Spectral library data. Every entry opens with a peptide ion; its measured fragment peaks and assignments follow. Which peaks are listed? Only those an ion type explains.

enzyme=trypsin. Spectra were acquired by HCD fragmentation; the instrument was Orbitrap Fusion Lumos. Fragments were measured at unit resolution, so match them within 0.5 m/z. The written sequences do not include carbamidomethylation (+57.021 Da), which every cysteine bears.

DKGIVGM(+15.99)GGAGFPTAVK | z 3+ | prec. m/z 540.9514
(226.2,0.120) <b2-H2O>
(244.2,0.244) <b2>
(258.2,0.153) <y5 2+>
(359.2,0.108) <b7 2+>
(386.3,0.109) <a4>
(400.3,0.110) <y4-H2O>
(414.2,0.126) <b4>
(497.4,0.214) <y5-H2O>
(513.4,0.219) <b5>
(515.4,1.000) <y5>
(516.4,0.230) <y5 M+1>
(570.4,0.394) <b6>
(571.3,0.149) <b6 M+1>
(662.4,0.179) <y6>
(689.7,0.176) <y15 2+>
(719.4,0.687) <y7>
(720.5,0.342) <y7 M+1>
(790.5,0.289) <y8>
(791.5,0.131) <y8 M+1>
(831.4,0.189) <b9>
(832.4,0.107) <b9 M+1>
(847.5,0.197) <y9>
(904.6,0.450) <y10>
(905.5,0.230) <y10 M+1>
(959.5,0.131) <b11>
Chance of being right: 0.99

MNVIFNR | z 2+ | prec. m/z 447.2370
(175.3,0.115) <y1>
(218.2,0.053) <a2>
(229.2,0.132) <b2-NH3>
(246.2,0.635) <b2>
(272.2,0.097) <y2-NH3>
(289.3,0.078) <y2>
(317.3,0.021) <a3>
(327.3,0.030) <b3-H2O>
(328.2,0.059) <b3-NH3>
(345.3,0.151) <b3>
(419.3,0.113) <y3-NH3>
(420.3,0.027) <y3-NH3 M+1>
(436.3,0.837) <y3>
(437.3,0.198) <y3 M+1>
(532.4,0.056) <y4-NH3>
(533.4,0.017) <y4-NH3 M+1>
(549.4,1.000) <y4>
(550.3,0.343) <y4 M+1>
(648.5,0.798) <y5>
(649.4,0.351) <y5 M+1>
(745.5,0.112) <y6-NH3>
(746.5,0.059) <y6-NH3 M+1>
(762.5,0.625) <y6>
(763.4,0.327) <y6 M+1>
Chance of being right: 0.99

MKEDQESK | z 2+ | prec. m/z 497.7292
(234.2,0.153) <y2>
(243.2,0.021) <b2-NH3>
(260.1,0.092) <b2>
(345.2,0.037) <y3-H2O>
(363.3,0.040) <y3>
(371.1,0.029) <b3-H2O>
(389.3,0.090) <b3>
(390.2,0.030) <b3 M+1>
(432.3,0.494) <y7 2+>
(473.4,0.033) <y4-H2O>
(474.3,0.084) <y4-NH3>
(475.2,0.027) <y4-NH3 M+1>
(491.3,0.137) <y4>
(492.4,0.028) <y4 M+1>
(504.3,0.049) <b4>
(589.2,0.021) <y5-NH3>
(606.3,0.209) <y5>
(607.3,0.052) <y5 M+1>
(632.4,0.018) <b5>
(717.3,0.167) <y6-H2O>
(735.3,1.000) <y6>
(736.3,0.410) <y6 M+1>
(761.4,0.057) <b6>
(762.4,0.036) <b6 M+1>
(845.5,0.025) <y7-H2O>
(848.4,0.035) <b7>
(863.4,0.393) <y7>
(864.5,0.143) <y7 M+1>
Chance of being right: 0.99